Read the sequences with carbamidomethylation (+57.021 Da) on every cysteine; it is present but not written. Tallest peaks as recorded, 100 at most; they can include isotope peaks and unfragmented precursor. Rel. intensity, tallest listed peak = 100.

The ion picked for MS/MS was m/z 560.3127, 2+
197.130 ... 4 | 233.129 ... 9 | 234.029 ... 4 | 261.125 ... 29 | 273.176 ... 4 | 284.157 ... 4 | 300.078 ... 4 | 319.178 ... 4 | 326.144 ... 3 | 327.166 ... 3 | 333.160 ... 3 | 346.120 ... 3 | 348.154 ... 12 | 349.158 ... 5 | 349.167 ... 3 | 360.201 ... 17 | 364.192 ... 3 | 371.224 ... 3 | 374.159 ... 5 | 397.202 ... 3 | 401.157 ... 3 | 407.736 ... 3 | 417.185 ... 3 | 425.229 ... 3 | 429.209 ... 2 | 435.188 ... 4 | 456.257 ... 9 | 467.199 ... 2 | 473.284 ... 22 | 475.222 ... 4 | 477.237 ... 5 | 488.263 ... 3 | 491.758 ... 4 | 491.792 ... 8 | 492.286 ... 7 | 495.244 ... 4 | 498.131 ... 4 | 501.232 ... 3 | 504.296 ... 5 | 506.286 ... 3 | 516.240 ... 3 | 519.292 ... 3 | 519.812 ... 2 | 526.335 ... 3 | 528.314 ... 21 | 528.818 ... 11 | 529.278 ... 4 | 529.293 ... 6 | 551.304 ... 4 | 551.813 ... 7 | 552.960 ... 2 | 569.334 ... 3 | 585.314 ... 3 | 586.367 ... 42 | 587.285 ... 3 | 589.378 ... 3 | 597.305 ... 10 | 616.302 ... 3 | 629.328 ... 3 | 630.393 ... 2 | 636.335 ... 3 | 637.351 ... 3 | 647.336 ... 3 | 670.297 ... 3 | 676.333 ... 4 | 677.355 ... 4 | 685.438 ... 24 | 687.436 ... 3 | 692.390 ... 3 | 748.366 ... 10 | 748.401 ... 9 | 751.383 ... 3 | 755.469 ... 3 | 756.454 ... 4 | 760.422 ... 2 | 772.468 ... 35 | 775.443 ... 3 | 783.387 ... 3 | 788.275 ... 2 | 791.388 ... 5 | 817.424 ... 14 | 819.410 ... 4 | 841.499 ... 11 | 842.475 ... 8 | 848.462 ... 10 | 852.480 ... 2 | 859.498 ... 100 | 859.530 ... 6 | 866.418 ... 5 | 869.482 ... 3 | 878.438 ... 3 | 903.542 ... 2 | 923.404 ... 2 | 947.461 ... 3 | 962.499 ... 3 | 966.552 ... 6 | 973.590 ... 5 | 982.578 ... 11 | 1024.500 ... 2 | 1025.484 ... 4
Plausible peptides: {"M[+15.9949]LSSVLIANR": "99%"}
Modifications: oxidation on M1 | Formula: C47H86N14O15S | Calculated mass: 1118.6118 Da | Cleavages seen: 6 of 9 | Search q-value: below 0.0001 | From protein: Methylcrotonyl-CoA carboxylase biotin-containing subunit (CCNA_02250, A0A0H3C9X8) | Residues: 1-10 | Taxon: Caulobacter vibrioides | Stretches of unproven order: M1-L2, A8-R10
Identified fragments:
ion	m/z
b(2)-CH4SO+	197.130
a(2)+	233.129
b(2)+	261.125
b(3)+	348.154
b(3)+ 13C	349.158
y(3)+	360.201
b(4)-H2O+	417.185
b(4)+	435.188
y(4)-NH3+	456.257
y(4)+	473.284
b(5)-H2O+	516.240
precursor-CH4SO++	528.314
precursor-CH4SO++ 13C	528.818
precursor-H2O++	551.304
y(5)-NH3+	569.334
y(5)+	586.367
b(6)-H2O+	629.328
b(6)+	647.336
y(6)+	685.438
b(7)+	760.422
y(7)+	772.468
y(8)-H2O+	841.499
y(8)-NH3+	842.475
y(8)+	859.498

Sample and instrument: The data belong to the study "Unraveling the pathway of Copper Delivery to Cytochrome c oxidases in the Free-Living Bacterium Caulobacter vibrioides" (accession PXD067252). In terms of species, the sample is from Caulobacter vibrioides NA1000. Experimental condition: strain: NA1000; material: whole cells. Protein cleavage by trypsin. Spectrometer: timsTOF Pro.